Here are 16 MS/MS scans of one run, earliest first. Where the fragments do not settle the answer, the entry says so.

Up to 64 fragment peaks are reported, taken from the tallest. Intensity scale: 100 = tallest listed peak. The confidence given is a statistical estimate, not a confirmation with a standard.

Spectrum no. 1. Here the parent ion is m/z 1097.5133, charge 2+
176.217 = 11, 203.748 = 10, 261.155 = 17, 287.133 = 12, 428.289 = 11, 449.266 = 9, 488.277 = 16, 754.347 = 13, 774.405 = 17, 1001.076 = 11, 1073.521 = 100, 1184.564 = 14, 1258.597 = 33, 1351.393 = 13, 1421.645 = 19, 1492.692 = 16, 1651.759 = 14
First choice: SQAGAAGSAAYGQPSDSAQQVNK selected as M+1
Conf.: very likely
Molecular formula: C89H141N29O36 | Calculated mass: 2192.0094 Da | Cleavages seen: 8 of 22 | Measured neutral mass: 2193.012 Da (M+1 peak)
Annotated peaks: y_10 (1073.52) | y_12 (1258.60) | y_13 (1421.65) | y_7 (774.41) | y_2 (261.16) | y_14 (1492.69) | y_4 (488.28) | y_11-NH3 (1184.56) | b_10-H2O (754.35) | b_3 (287.13)

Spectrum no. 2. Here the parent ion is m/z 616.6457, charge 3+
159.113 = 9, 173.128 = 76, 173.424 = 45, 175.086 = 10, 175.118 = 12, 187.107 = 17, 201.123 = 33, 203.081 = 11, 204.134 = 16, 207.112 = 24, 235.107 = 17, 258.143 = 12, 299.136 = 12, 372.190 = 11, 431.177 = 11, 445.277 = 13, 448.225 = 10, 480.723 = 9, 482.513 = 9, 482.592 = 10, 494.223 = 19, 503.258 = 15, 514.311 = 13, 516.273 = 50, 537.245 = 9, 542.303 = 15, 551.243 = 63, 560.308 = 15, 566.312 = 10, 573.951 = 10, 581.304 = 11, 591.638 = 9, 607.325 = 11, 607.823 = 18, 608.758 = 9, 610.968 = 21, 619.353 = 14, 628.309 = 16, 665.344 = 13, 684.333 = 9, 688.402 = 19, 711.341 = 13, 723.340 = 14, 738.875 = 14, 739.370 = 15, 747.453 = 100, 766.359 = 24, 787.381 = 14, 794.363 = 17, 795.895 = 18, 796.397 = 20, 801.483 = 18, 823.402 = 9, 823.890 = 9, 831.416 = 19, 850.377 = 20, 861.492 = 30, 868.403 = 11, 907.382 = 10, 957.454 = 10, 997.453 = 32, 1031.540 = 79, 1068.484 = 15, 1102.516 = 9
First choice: K[+58.0055]ANFVAC[+58.0055]HNPAYIRK
Conf.: toss-up
Measured neutral mass: 1846.915 Da
Annotated peaks: y_6 (747.45) | b_9 2+ (551.24) | y_7 (861.49) | prec-NH3 3+ (610.97) | y_13 2+ M+1 (796.40) | b_7 (850.38) | y_14 2+ (831.42) | b_8 2+ (494.22) | y_13 2+ (795.90) | y_13-NH3 2+ (787.38) | y_12 2+ (738.88) | y_11 2+ (665.34) | b_2 (258.14) | b_3 (372.19) | a_1 (159.11)

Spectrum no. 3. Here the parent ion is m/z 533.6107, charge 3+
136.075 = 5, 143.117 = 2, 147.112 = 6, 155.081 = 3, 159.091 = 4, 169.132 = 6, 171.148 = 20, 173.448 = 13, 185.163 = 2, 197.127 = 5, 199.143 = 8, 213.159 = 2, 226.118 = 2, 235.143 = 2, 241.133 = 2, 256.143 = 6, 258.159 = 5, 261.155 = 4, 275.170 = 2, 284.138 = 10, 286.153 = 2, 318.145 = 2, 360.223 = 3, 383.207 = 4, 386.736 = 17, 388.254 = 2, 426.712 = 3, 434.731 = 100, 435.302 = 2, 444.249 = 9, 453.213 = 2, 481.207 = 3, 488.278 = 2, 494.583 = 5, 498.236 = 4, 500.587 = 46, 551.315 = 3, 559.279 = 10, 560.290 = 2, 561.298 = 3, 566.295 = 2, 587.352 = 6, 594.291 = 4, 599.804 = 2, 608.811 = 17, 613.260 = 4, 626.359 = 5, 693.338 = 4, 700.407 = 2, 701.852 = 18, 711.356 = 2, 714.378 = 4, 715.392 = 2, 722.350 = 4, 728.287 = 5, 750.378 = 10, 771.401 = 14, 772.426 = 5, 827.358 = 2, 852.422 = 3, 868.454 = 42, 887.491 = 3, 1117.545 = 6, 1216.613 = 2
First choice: VPWVDDN[Deamidated]GKVQVNK
Conf.: near certain
Molecular formula: C71H111N19O23 | Calculated mass: 1597.8100 Da | Cleavages seen: 11 of 13 | Measured neutral mass: 1597.810 Da
Annotated peaks: y_13 3+ (500.59) | y_12 2+ (701.85) | y_11 2+ (608.81) | y_7 2+ (386.74) | y_13 2+ (750.38) | y_10 2+ (559.28) | y_8 2+ (444.25) | a_2 (169.13) | y_10 (1117.55) | y_5 (587.35) | y_1 (147.11) | b_2 (197.13) | internal-PWVDDN[Deamidated] (728.29) | internal-PWVDD (613.26) | y_12-NH3 2+ (693.34) | b_3 (383.21) | imm. W (159.09) | y_2 (261.16) | internal-PWVD (498.24) | y_3 (360.22) | y_8 (887.49) | y_11 (1216.61) | y_4 (488.28) | b_7 (827.36) | y_11-H2O 2+ (599.80)

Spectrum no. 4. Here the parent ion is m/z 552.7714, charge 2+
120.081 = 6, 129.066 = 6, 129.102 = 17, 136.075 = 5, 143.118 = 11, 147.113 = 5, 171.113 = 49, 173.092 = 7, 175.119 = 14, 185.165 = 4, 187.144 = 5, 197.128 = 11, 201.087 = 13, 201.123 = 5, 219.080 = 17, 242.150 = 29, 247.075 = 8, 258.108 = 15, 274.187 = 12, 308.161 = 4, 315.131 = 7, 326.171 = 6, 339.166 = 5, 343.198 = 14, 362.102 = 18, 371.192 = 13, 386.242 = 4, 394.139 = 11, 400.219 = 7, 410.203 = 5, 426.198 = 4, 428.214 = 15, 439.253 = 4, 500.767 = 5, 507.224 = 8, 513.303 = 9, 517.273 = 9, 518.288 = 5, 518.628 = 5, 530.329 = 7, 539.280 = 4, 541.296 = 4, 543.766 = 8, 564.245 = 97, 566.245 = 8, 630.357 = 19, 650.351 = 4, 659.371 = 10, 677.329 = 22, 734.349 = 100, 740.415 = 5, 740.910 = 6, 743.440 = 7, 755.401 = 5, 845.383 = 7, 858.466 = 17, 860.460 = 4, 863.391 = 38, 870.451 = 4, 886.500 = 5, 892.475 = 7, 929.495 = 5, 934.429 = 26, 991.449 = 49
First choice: [Formyl]-M[Oxidation]ADILQDVR
Conf.: likely
Measured neutral mass: 1103.528 Da
Annotated peaks: y_5 (630.36) | b_3 (362.10) | a_2 (219.08) | y_7 (858.47) | y_1 (175.12) | y_2 (274.19) | y_4 (517.27) | prec-H2O 2+ (543.77) | b_2 (247.08) | y_6 (743.44)

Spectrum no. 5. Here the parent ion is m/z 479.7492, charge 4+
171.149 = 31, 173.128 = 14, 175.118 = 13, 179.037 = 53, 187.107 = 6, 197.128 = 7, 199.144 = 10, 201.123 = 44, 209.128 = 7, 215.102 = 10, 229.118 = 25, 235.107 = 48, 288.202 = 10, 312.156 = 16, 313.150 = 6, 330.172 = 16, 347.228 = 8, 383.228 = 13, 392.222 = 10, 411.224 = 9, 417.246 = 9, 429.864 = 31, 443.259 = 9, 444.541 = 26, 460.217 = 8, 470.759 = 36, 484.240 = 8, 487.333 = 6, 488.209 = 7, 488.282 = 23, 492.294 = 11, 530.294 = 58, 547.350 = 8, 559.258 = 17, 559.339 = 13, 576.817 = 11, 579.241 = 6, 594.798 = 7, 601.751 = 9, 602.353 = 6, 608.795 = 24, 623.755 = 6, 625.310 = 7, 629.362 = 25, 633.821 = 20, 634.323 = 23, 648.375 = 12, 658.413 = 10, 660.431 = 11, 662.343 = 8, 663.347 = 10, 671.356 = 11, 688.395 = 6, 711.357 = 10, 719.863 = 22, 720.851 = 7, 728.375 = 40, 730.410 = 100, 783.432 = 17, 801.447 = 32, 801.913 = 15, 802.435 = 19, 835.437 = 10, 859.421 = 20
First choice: VVDFNENDHK[Carboxymethyl]ISLSIK
Conf.: likely
Measured neutral mass: 1914.968 Da
Annotated peaks: y_12 2+ (728.38) | a_2 (171.15) | y_12-NH3 2+ (719.86) | y_14 2+ (859.42) | y_13 2+ (801.91) | y_8 2+ (492.29) | y_6 (660.43) | y_11 2+ (671.36) | b_2 (199.14) | y_11-H2O 2+ (662.34) | y_3 (347.23) | y_5 (547.35)

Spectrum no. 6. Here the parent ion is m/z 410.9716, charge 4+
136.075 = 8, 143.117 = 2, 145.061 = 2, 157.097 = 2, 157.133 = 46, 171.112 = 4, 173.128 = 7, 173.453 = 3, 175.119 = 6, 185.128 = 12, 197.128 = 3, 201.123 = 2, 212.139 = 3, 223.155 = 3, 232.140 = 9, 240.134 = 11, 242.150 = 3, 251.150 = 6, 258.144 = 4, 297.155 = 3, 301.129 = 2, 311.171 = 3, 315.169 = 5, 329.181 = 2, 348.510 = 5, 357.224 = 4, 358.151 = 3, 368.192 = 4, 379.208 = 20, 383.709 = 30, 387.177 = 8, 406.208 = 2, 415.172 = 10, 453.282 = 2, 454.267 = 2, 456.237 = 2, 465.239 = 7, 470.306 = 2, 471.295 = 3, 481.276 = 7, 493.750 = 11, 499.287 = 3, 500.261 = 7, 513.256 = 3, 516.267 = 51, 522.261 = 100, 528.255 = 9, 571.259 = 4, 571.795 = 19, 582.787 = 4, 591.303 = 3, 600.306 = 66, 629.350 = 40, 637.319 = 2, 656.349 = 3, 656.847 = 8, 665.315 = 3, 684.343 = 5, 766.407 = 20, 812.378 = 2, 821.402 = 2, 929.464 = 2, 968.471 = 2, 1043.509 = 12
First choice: ALGSLGVGGYHLHFGR
Conf.: near certain
Molecular formula: C75H113N23O19 | Calculated mass: 1639.8583 Da | Cleavages seen: 14 of 15 | Measured neutral mass: 1639.857 Da | Cleavage: one end was not made by the enzyme
Annotated peaks: y_9 2+ (522.26) | y_11 2+ (600.31) | y_4 (516.27) | a_2 (157.13) | y_5 (629.35) | y_6 2+ (383.71) | y_3 (379.21) | y_6 (766.41) | y_10 2+ (571.80) | y_9 (1043.51) | b_2 (185.13) | internal-LGS-H2O (240.13) | y_8 2+ (493.75) | internal-GGYH (415.17) | y_2 (232.14) | y_12 2+ (656.85) | imm. Y (136.08) | b_6-H2O (481.28) | y_7 2+ (465.24) | internal-SL-CO (173.13) | internal-HL (251.15) | y_1 (175.12) | y_9 3+ (348.51) | internal-LG (171.11) | internal-LGS (258.14) | internal-HL-CO (223.16) | b_4-H2O (311.17) | b_3 (242.15) | a_6 (471.30) | internal-GYH (358.15) | b_6 (499.29) | y_7 (929.46) | internal-GS (145.06) | internal-YH (301.13) | internal-GV (157.10) | internal-SL (201.12) | internal-LG-CO (143.12) | b_4 (329.18)

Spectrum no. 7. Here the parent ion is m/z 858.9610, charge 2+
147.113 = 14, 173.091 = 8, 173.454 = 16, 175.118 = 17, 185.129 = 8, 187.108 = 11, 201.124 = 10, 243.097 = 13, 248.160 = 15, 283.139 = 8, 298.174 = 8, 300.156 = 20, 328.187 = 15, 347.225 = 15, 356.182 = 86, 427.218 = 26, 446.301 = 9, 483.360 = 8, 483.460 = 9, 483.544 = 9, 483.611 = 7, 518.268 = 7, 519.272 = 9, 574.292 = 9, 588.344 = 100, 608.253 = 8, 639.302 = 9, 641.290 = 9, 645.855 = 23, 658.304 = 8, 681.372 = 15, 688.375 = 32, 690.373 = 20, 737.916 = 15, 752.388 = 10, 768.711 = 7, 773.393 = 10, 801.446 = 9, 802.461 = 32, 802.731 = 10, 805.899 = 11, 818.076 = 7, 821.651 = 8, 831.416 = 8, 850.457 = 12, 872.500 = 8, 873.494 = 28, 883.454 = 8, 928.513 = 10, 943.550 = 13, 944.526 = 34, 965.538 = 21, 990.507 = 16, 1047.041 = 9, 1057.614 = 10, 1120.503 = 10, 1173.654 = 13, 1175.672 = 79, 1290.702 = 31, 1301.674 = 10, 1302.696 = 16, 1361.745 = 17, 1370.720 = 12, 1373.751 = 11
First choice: [Formyl]-DVLADPIYNNKVVTK
Conf.: very likely
Molecular formula: C77H125N19O25 | Calculated mass: 1715.9094 Da | Cleavages seen: 10 of 14 | Measured neutral mass: 1715.907 Da
Annotated peaks: y_10 2+ (588.34) | b_3 (356.18) | y_10 (1175.67) | y_11 (1290.70) | b_4 (427.22) | y_11 2+ (645.86) | y_8 (965.54) | internal-LAD (300.16) | y_12 (1361.75) | a_3 (328.19) | y_2 (248.16) | y_13 2+ (737.92) | y_12 2+ (681.37) | y_3 (347.23) | y_1 (147.11) | b_2 (243.10) | prec-NH3 2+ (850.46) | internal-VT (201.12) | b_7 (752.39) | b_6 (639.30) | y_4 (446.30) | internal-LA (185.13)

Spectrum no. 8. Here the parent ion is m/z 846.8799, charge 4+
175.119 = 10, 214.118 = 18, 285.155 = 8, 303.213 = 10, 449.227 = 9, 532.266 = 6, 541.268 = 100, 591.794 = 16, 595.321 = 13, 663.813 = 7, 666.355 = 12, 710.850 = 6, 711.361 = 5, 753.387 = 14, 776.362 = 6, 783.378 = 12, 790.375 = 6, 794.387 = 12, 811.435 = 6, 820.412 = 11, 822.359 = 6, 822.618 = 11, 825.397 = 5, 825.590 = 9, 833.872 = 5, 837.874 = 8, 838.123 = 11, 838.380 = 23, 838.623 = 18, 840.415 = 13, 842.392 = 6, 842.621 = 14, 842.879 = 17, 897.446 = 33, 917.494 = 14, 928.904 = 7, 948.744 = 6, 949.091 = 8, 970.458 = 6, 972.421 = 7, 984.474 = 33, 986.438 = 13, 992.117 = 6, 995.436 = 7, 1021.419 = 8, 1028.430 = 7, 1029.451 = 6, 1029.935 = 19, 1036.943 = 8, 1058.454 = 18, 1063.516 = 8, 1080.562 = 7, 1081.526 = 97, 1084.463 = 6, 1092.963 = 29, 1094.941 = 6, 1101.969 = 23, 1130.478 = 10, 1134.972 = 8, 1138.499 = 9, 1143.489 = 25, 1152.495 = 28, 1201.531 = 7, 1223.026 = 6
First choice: VNAQEGNNLPVSAFVDYSDGSTPSGSSAYEKR plus a potassium ion in place of a proton (+37.956 Da), site not determined
Conf.: toss-up
Measured neutral mass: 3383.490 Da
Annotated peaks: y_10 2+ (541.27) | y_10 (1081.53) | y_9 (984.47) | y_8 (897.45) | b_2 (214.12) | y_11 2+ (591.79) | y_6 (753.39) | prec-NH3 4+ (842.62) | y_4 (595.32) | y_7 (840.42) | y_5 (666.36) | y_1 (175.12) | y_2 (303.21) | y_8 2+ (449.23) | y_19-H2O 2+ (1036.94) | y_16-NH3 2+ (837.87) | b_3 (285.16) | y_10-H2O (1063.52) | y_13 2+ (663.81) | y_18 2+ (972.42) | y_10-H2O 2+ (532.27) | y_23 2+ (1223.03) | prec-H2O 4+ (842.39)

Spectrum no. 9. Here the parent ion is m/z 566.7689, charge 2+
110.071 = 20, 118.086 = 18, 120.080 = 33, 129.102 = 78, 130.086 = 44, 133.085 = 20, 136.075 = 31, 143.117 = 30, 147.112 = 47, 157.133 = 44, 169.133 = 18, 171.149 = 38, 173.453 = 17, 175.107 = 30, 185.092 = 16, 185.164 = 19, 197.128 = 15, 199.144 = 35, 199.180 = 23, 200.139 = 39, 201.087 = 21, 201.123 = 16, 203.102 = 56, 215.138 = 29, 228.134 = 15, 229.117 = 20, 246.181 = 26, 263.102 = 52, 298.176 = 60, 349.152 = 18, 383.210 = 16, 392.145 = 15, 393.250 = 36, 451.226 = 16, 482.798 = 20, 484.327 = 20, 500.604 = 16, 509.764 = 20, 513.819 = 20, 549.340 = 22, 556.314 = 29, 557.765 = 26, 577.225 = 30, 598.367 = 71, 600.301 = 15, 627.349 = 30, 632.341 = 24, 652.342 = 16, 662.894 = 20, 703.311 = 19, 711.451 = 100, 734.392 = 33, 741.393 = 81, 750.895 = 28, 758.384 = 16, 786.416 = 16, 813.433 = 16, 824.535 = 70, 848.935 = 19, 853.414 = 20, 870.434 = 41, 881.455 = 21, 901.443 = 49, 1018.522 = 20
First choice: [Formyl]-YAENAYFVK
Conf.: very likely
Molecular formula: C54H73N11O16 | Calculated mass: 1131.5237 Da | Cleavages seen: 7 of 8 | Measured neutral mass: 1131.523 Da
Annotated peaks: y_6 (741.39) | y_1-H2O (129.10) | b_2 (263.10) | y_1 (147.11) | y_1-NH3 (130.09) | y_7 (870.43) | y_3 (393.25) | imm. F (120.08) | imm. Y (136.08) | y_5 (627.35) | b_5 (577.23) | y_4 (556.31) | prec-H2O 2+ (557.77) | y_2 (246.18) | y_7-NH3 (853.41) | internal-NAY (349.15) | b_3 (392.15)

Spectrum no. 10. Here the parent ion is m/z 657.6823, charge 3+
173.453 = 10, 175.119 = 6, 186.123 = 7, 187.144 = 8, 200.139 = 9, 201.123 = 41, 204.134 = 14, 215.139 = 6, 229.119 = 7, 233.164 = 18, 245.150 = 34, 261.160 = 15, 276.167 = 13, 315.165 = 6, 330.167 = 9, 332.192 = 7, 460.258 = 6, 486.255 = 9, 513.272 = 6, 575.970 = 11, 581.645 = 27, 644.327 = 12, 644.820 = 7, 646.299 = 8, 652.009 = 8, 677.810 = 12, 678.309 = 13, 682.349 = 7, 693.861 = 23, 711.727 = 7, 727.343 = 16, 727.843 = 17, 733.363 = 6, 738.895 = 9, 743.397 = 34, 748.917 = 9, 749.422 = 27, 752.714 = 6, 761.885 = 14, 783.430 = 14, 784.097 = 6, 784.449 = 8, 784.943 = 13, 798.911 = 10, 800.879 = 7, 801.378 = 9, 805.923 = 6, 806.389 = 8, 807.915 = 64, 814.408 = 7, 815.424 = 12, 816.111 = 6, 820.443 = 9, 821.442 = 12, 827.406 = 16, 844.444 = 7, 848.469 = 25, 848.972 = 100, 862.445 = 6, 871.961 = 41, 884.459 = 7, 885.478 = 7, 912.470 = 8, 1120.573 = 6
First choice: not identified
Measured neutral mass: 1970.025 Da

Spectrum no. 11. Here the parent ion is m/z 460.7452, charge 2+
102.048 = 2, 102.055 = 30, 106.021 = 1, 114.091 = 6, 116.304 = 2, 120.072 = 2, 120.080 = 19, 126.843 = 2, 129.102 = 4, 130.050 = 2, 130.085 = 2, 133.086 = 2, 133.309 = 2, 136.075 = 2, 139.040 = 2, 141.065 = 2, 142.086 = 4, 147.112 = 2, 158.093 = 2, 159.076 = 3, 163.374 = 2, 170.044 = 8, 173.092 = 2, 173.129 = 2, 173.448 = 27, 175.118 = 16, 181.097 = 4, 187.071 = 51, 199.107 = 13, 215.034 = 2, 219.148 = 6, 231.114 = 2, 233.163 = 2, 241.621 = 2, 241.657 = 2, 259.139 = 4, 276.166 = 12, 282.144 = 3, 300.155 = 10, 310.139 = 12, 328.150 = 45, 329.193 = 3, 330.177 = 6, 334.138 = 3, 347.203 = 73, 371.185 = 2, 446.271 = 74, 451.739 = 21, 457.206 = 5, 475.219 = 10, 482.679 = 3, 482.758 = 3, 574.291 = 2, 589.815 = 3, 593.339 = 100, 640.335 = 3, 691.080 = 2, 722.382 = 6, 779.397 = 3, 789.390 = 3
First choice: [Formyl]-LGEFVATR
Conf.: very likely
Molecular formula: C41H65N11O13 | Calculated mass: 919.4763 Da | Cleavages seen: 7 of 7 | Measured neutral mass: 919.476 Da
Annotated peaks: y_5 (593.34) | y_4 (446.27) | y_3 (347.20) | internal-GE (187.07) | b_3 (328.15) | imm. E (102.06) | prec-H2O 2+ (451.74) | imm. F (120.08) | y_1 (175.12) | b_2 (199.11) | y_2 (276.17) | b_3-H2O (310.14) | a_3 (300.16) | b_4 (475.22) | y_6 (722.38) | a_1 (114.09) | y_3-NH3 (330.18) | b_4-H2O (457.21) | y_2-NH3 (259.14) | b_1 (142.09) | b_2-H2O (181.10) | y_7 (779.40) | internal-GE-CO (159.08) | y_3-H2O (329.19) | internal-GEF (334.14) | b_5 (574.29) | y_1-NH3 (158.09) | internal-AT (173.09)

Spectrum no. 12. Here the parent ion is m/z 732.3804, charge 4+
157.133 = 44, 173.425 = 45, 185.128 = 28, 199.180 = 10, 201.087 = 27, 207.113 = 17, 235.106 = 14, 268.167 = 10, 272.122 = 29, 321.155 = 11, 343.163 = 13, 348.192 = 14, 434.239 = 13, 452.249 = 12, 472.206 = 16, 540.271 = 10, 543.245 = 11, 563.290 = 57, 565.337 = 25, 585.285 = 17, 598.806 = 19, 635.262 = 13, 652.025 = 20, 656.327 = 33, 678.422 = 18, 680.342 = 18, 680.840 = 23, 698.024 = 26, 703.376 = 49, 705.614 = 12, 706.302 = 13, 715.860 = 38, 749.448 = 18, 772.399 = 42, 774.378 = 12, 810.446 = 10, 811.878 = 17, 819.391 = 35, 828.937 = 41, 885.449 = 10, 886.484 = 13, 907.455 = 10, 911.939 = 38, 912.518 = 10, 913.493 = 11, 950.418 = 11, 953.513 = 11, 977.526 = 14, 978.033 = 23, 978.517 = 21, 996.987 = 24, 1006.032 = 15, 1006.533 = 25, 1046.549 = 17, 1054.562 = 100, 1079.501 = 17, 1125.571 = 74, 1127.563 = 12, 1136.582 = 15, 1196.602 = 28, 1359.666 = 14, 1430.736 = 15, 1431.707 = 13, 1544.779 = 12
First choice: AIAEAEAYPGPSLIIAYAPC[+58.0055]INHGIK[+58.0055]K
Conf.: long shot
Other contenders: AIAEAEAYPGPSLIIAYAPC[+58.0055]INHGIKK[+58.0055] (long shot)
The site of the modification is ambiguous.
Measured neutral mass: 2925.492 Da
Annotated peaks, taking the likeliest candidate: y_19 2+ (1054.56) | y_9 (1125.57) | y_9 2+ (563.29) | y_19 3+ (703.38) | a_2 (157.13) | y_13 2+ (772.40) | y_14 2+ (828.94) | y_12 2+ (715.86) | b_8 (819.39) | b_7 (656.33) | internal-AEA (272.12) | y_10 (1196.60) | b_2 (185.13) | internal-AE (201.09) | y_18 2+ M+1 (1006.53) | internal-PGPSLI (565.34) | y_11 2+ M+1 (680.84) | y_17 2+ M+1 (978.03) | y_17 3+ (652.03) | y_10 2+ (598.81) | y_11 2+ (680.34) | internal-AY-CO (207.11) | b_6 (585.29) | y_18 2+ (1006.03) | y_12 (1430.74) | y_17 2+ (977.53) | y_11 (1359.67) | internal-AY (235.11) | internal-IAY (348.19) | internal-PGPSL (452.25) | y_20-NH3 2+ (1127.56)

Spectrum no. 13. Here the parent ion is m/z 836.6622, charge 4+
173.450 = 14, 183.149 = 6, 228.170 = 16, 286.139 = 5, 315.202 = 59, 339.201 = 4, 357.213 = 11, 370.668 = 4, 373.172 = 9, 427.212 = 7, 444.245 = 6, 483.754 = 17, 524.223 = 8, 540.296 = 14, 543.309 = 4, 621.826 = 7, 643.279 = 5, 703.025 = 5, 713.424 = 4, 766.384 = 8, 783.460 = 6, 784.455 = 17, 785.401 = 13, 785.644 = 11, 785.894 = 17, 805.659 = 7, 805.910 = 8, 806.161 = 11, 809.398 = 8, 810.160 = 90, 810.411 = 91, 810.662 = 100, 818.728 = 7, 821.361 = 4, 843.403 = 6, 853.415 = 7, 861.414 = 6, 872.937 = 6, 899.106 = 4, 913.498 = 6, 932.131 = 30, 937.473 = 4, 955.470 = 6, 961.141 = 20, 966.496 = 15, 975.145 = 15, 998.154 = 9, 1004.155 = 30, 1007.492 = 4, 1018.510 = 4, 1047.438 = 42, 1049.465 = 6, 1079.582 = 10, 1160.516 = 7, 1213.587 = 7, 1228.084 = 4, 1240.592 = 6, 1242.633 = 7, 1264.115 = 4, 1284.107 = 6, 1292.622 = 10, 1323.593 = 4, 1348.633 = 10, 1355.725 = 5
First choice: no peptide assigned
Measured neutral mass: 3342.620 Da

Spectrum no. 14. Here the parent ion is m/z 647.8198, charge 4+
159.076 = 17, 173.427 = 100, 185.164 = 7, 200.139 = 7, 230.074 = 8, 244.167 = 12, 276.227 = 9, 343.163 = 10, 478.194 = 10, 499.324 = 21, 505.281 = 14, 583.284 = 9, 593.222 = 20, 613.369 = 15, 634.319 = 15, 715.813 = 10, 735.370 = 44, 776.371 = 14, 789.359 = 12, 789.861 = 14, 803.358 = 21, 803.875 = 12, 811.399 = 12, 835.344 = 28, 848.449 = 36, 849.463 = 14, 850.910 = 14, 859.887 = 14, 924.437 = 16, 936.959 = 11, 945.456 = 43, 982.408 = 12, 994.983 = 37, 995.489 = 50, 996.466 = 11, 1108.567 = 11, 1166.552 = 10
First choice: SAVDNIVSEQLTYFLEQNPAIAK + a calcium ion in place of two protons (+37.947 Da) (site open)
Conf.: toss-up
Measured neutral mass: 2587.250 Da
Annotated peaks: y_17 2+ M+1 (995.49) | y_16 2+ (945.46) | y_17 2+ (994.98) | y_5 (499.32) | b_2 (159.08) | y_6 (613.37) | y_19 2+ (1108.57) | internal-DNI (343.16) | b_6-NH3 (583.28) | y_2-H2O (200.14)

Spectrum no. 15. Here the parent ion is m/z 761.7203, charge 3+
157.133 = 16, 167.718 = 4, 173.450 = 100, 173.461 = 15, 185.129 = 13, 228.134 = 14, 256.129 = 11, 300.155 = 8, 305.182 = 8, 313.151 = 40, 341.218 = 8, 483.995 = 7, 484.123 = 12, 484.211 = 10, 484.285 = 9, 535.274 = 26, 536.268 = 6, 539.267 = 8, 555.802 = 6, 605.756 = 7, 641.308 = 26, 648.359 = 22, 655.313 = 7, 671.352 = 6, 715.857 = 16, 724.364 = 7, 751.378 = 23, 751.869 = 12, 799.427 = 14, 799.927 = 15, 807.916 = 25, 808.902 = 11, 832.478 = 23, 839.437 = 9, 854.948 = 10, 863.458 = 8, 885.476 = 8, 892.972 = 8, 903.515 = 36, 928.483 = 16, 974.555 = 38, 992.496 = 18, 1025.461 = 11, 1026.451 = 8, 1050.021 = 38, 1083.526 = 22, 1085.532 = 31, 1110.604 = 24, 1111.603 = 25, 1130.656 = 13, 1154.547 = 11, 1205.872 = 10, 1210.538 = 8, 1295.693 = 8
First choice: unidentified
Measured neutral mass: 2282.139 Da

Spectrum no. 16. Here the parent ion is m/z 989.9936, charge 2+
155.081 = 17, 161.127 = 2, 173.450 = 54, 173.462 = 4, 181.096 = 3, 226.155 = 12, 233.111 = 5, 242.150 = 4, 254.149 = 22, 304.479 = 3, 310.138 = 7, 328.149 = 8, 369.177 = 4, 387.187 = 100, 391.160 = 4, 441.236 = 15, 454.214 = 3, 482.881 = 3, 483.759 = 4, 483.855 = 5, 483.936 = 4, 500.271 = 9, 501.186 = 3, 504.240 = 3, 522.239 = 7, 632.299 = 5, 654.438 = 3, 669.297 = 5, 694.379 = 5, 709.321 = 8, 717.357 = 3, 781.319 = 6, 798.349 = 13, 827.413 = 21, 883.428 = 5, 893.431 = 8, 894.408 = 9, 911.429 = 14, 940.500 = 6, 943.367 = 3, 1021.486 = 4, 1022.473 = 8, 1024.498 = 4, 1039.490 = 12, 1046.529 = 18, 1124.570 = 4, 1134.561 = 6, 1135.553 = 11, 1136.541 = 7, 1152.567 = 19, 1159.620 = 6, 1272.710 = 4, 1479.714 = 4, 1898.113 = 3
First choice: QLPYFNFEIPTELPGVD
Conf.: very likely
Molecular formula: C94H135N19O28 | Calculated mass: 1977.9724 Da | Cleavages seen: 6 of 16 | Measured neutral mass: 1977.973 Da | Cleavage: one end was not made by the enzyme
Annotated peaks: y_4 (387.19) | internal-PGV (254.15) | y_8 (827.41) | b_9 (1152.57) | internal-PG (155.08) | internal-EIPT (441.24) | internal-PYFNFE (798.35) | b_8 (1039.49) | b_9-NH3 (1135.55) | y_5 (500.27) | internal-PTE (328.15) | b_8-NH3 (1022.47) | internal-PTE-H2O (310.14) | b_9-H2O (1134.56) | y_9 (940.50) | y_2 (233.11) | internal-PYFNF (669.30) | b_5-NH3 (632.30) | b_2 (242.15) | b_12 (1479.71) | b_8-H2O (1021.49) | y_4-H2O (369.18) | internal-NFE (391.16) | a_9 (1124.57)

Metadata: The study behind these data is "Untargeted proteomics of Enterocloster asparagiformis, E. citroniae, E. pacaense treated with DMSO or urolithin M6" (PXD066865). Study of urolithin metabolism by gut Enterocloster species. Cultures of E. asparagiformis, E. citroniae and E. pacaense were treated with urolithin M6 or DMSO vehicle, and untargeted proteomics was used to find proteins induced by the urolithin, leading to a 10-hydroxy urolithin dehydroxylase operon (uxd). The peptides result from digestion with trypsin. Note that the instrument was Orbitrap Fusion.